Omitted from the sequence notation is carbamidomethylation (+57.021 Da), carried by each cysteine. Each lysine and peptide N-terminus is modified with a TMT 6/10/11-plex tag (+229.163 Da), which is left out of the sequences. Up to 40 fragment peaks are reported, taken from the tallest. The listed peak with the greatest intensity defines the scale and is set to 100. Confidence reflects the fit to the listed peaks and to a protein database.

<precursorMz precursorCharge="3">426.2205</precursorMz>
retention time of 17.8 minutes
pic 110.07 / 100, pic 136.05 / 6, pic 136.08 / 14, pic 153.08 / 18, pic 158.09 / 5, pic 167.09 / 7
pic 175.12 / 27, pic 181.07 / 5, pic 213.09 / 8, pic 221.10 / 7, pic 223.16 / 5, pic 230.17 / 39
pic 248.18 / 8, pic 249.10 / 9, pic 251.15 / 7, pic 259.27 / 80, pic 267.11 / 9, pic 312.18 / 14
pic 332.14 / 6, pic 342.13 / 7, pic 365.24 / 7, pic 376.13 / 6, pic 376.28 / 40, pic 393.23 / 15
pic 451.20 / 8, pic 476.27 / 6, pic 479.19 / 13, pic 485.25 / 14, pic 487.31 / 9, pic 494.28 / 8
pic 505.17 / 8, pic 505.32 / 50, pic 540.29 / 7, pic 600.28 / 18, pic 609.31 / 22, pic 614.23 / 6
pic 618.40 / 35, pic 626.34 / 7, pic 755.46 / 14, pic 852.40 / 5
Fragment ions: immonium H at 110.07, whole tag at 230.17, y1 at 175.12, b3 at 609.31, b1 at 393.23, immonium Y at 136.08, y2 at 312.18, b2 at 494.28, a1 at 365.24, y4 at 540.29, b2-H2O at 476.27, b5 at 852.40, y1-NH3 at 158.09
Peptide matches:
* YTDQDLHR - 0.99
Chemical formula: C52[13C]4H86N15[15N]O18
Calculated monoisotopic mass: 1275.6411 Da
Precursor error: -1.1 ppm
Matched intensity: 40%
Order not shown by the fragments: none

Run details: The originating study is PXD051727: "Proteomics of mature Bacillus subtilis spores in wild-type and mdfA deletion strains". This sample is of Bacillus subtilis PY79 origin. Sample conditions: strain: PY79; material: mature spores; extract: high pH reversed-phase peptide fraction; fraction: 1. The proteins were cleaved with trypsin. Source instrument: Orbitrap Fusion.